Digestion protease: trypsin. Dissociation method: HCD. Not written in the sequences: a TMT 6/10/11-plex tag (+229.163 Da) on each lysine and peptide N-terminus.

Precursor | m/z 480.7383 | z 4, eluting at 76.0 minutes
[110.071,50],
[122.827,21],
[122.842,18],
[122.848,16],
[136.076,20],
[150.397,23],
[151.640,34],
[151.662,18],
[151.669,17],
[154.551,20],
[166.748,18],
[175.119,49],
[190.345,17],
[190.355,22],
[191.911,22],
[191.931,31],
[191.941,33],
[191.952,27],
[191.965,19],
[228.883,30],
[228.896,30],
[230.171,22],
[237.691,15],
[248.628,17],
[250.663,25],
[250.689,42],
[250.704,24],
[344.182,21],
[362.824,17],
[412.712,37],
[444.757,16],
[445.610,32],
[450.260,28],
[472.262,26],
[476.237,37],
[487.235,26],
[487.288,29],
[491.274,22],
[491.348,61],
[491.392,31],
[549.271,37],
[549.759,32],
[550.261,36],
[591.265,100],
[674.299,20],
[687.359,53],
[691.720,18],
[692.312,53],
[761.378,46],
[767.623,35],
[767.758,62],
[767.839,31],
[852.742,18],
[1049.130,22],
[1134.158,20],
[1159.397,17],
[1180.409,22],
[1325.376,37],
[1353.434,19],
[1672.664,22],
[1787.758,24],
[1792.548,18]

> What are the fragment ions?
175.119: y1
687.359: y5
344.182: y5++
412.712: y6++
476.237: b2
591.265: b3
692.312: b4
549.271: y8-H2O++
549.759: y8-NH3++
674.299: b4-H2O
110.071: imm. H
136.076: imm. Y
230.171: cleaved tag
550.261: y8-NH3++ 13C

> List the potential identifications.
MDDTLQYHHDFIR [very strong, 99%]

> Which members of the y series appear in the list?
y1, y5 and y6.

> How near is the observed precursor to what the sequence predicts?
The error is +2.2 ppm, given a calculated m/z of 480.7372.